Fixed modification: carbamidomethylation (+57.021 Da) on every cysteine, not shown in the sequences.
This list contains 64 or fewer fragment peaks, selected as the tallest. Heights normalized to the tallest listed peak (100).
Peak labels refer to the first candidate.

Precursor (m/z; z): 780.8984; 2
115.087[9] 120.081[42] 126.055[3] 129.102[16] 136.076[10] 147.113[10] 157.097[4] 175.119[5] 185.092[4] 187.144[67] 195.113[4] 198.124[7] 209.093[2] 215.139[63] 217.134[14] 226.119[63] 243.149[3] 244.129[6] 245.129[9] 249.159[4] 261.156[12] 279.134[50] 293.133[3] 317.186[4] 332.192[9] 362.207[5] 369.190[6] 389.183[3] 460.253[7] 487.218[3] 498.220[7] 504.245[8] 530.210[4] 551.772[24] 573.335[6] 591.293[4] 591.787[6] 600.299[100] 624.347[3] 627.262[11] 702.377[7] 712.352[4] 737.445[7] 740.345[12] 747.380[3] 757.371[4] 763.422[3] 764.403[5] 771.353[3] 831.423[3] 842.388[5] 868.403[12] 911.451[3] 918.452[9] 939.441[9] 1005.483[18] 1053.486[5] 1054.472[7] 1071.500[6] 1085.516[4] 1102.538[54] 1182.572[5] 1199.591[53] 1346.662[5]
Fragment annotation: 147.113 -> y1 +K, 261.156 -> y2 +N, 332.192 -> y3 +A, 460.253 -> y4 +Q, 573.335 -> y5 +L, 702.377 -> y6 +E, 831.423 -> y7 +E, 918.452 -> y8 +S, 1005.483 -> y9 +S, 1102.538 -> y10 +P, 551.772 -> y10^2, 1199.591 -> y11 +P, 600.299 -> y11^2, 1346.662 -> y12 +F, 215.139 -> b2 +TL, 362.207 -> b3 +F, 129.102 -> y1-H2O, 244.129 -> y2-NH3, 1085.516 -> y10-NH3, 1182.572 -> y11-NH3, 591.293 -> y11-H2O^2, 591.787 -> y11-NH3^2, 187.144 -> a2, 157.097 -> internal PS-CO, 185.092 -> internal PS, 195.113 -> internal PP, 217.134 -> internal FP-CO, 245.129 -> internal FP, 498.220 -> internal PPSSE, 530.210 -> internal PSSEE, 627.262 -> internal PPSSEE, 120.081 -> Imm-F
Call: TLFPPSSEELQANK, 99%
Mods: none; Calculated monoisotopic mass: 1559.7831 Da; Measured neutral mass: 1559.782 Da; Peptide ends: one end was not made by the enzyme; Order not fixed by the main ion series: T1-L2

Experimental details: Organism(s): Homo sapiens. Proteolysis was carried out with trypsin. Mass spectrometer used: Q Exactive HF.